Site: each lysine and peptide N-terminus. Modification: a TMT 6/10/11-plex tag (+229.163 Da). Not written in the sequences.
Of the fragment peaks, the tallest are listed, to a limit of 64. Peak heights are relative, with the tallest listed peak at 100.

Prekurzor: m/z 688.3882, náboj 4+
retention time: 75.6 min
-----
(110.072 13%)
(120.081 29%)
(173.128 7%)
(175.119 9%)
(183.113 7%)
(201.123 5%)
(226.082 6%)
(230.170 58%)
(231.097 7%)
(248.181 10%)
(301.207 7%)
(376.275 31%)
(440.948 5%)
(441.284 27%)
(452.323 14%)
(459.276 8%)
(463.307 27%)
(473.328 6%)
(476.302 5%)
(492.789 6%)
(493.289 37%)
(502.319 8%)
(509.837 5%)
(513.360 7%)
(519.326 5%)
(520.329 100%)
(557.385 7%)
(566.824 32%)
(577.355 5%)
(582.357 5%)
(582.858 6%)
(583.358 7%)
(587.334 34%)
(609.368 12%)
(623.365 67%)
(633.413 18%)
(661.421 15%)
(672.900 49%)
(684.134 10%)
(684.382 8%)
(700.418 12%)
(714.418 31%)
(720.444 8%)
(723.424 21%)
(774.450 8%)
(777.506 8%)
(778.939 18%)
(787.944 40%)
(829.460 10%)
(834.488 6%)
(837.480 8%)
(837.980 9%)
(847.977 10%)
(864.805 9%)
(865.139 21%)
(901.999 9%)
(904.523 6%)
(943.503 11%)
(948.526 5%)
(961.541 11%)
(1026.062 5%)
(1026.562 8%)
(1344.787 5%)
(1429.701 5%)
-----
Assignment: EKGPDFLVTEVENGGSLGSK
ID confidence: highly likely
Not ruled out: none found
Formula: C113[13C]12H203N26[15N]3O39; Monoisotopic mass: 2749.5107 Da; Error: +4.7 ppm; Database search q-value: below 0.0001; Protein match: Pyruvate kinase (PKM, A0A3Q2I196); Location: 253-272; Species: Equus caballus; Measured neutral mass: 2749.524 Da
Marked peaks: 120.08 is imm F, 173.13 is int. VT-28, 183.11 is int. VT-18, 201.12 is int. VT, 230.17 is cleaved tag, 231.10 is int. TE, 376.28 is y1, 463.31 is y2, 493.29 is b5(2+), 502.32 is y3-18, 520.33 is y3, 566.82 is b6(2+), 623.37 is b7(2+), 633.41 is y4, 672.90 is b8(2+), 684.13 is parent-17(4+), 684.38 is parent-17(4+) 13C, 714.42 is b9-18(2+), 720.44 is y5, 723.42 is b9(2+), 778.94 is b10-18(2+), 787.94 is b10(2+), 834.49 is y7, 837.48 is b11(2+), 837.98 is b11(2+) 13C, 902.00 is b12(2+), 948.53 is y8, 1344.79 is b8

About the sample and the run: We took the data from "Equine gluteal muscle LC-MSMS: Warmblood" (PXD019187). The sample analysed here came from Equus caballus. The study asks which molecular changes drive myofibrillar myopathy (MFM) in Warmblood horses. Gluteus medius biopsies from 5 MFM and 4 control Warmblood horses were profiled by TMT10 quantitative proteomics alongside a separate mRNA-seq dataset. Recorded for this sample: strain: Warmblood; material: gluteus medius muscle; mixed groups: myofibrillar myopathy and control horses in one TMT10 set; extract: RIPA buffer protein extract, tryptic peptides. Proteins were subjected to digestion with trypsin. Spectra were acquired on Q Exactive HF.